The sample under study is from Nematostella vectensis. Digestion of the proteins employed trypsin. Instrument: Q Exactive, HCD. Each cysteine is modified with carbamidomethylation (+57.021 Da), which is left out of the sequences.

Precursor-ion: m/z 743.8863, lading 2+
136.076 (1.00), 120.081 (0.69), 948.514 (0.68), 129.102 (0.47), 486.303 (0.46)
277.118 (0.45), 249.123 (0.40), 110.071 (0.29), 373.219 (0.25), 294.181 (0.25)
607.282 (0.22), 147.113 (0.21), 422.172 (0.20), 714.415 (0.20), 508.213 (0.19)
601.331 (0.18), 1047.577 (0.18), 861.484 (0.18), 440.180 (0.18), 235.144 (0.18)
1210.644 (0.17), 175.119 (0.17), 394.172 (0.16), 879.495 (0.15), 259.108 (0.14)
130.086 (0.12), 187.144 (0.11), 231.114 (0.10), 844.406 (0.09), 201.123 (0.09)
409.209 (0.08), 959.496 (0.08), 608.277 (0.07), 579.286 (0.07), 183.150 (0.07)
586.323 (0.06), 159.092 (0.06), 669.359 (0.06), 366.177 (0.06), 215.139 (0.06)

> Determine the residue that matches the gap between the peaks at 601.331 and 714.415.
Between the peaks lies a gap of 113.084, matching leucine or isoleucine (L/I), for which the residue mass is 113.084.

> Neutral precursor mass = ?
Using (m/z − 1.00728) × 2, the mass is 1485.758 Da.

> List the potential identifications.
EFYVSFIDLPTR
Estimated probability: 0.99
Lower-ranked matches: n/a

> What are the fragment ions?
{"y1": 175.119, "y3": 373.219, "y4": 486.303, "y5": 601.331, "y6": 714.415, "y7": 861.484, "y8": 948.514, "y9": 1047.577, "y10": 1210.644, "b2": 277.118, "b3": 440.180, "b2-H2O": 259.108, "b3-H2O": 422.172, "a2": 249.123, "immonium F": 120.081, "immonium Y": 136.076}

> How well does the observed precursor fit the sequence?
By calculation the m/z is 743.8825, which means an error of +5.2 ppm.

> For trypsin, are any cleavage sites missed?
Missed sites: 0.

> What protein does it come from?
DNA replication licensing factor MCM6 (NEMVEDRAFT_v1g192492, A7SQR1), residues 103 to 114.

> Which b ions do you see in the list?
b2 and b3.